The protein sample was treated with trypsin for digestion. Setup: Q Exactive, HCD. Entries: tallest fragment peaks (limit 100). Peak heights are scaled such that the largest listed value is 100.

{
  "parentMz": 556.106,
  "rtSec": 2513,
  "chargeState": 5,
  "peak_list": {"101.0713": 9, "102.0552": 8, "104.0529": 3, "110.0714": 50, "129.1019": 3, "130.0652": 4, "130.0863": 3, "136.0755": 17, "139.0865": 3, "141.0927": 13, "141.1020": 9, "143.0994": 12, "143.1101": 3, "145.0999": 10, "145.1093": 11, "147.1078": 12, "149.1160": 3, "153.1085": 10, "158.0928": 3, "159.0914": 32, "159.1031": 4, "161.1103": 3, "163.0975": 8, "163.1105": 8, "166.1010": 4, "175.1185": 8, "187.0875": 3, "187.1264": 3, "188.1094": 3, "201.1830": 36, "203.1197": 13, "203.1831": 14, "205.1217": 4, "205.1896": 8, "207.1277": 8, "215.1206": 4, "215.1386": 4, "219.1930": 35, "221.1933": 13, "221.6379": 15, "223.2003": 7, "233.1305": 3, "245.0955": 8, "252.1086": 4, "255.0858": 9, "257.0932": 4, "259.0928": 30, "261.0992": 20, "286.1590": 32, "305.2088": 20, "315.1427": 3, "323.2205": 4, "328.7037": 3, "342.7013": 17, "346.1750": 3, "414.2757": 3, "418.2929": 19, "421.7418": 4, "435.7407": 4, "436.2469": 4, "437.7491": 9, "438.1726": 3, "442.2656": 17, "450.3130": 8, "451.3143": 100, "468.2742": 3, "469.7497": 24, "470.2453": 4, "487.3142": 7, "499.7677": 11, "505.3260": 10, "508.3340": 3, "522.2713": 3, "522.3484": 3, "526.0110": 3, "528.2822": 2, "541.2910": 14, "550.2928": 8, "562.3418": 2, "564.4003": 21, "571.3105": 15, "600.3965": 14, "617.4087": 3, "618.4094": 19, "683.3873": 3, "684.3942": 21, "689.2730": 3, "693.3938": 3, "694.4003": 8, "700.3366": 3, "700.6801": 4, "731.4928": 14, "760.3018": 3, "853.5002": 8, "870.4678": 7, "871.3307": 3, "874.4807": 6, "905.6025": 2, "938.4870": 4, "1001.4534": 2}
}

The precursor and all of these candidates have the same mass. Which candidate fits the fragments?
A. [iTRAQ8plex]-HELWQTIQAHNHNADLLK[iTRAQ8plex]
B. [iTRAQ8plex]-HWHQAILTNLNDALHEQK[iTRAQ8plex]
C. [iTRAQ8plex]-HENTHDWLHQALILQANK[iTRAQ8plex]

Answer: A
Number of matched b and y ions: 13 for A, 3 for B and 5 for C.

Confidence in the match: 0.99
Assigned peaks:
- 451.3143: y1+
- 564.4003: y2+
- 442.2656: b1+
- 221.6379: b1++
- 571.3105: b2+
- 286.1590: b2++
- 684.3942: b3+
- 342.7013: b3++
- 870.4678: b4+
- 435.7407: b4++
- 499.7677: b5++
- 550.2928: b6++
- 700.6801: b15+++
- 541.2910: b6-H2O++
- 414.2757: a1+
- 438.1726: internal-HNAD
- 101.0713: imm Q
- 102.0552: imm E
- 110.0714: imm H
- 159.0914: imm W
- 305.2088: tag ion
- 436.2469: b4++ M+1